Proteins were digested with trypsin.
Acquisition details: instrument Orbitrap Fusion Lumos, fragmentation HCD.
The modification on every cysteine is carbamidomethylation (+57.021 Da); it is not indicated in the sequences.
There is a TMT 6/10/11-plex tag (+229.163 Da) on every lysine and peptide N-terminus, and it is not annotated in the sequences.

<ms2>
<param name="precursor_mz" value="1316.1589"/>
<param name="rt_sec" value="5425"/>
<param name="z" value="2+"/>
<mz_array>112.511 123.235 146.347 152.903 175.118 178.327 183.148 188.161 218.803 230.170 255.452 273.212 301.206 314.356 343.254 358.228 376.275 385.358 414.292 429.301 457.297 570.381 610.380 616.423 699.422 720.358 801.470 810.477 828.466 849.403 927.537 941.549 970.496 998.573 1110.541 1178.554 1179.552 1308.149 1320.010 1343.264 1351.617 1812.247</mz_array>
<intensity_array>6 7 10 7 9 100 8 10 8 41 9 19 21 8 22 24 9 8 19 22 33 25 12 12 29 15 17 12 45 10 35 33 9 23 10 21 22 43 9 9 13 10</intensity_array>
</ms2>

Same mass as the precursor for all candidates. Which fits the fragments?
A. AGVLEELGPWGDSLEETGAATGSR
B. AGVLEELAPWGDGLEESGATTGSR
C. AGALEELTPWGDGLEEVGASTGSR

Final answer: A, AGVLEELGPWGDSLEETGAATGSR.

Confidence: confident
Annotation: 175.118 y(1)+, 720.358 y(8)+, 849.403 y(9)+, 1178.554 y(12)+, 301.206 b(1)+, 358.228 b(2)+, 457.297 b(3)+, 570.381 b(4)+, 699.422 b(5)+, 828.466 b(6)+, 941.549 b(7)+, 998.573 b(8)+, 273.212 a(1)+, 429.301 a(3)+, 230.170 intact tag, 1179.552 y(12)+ M+1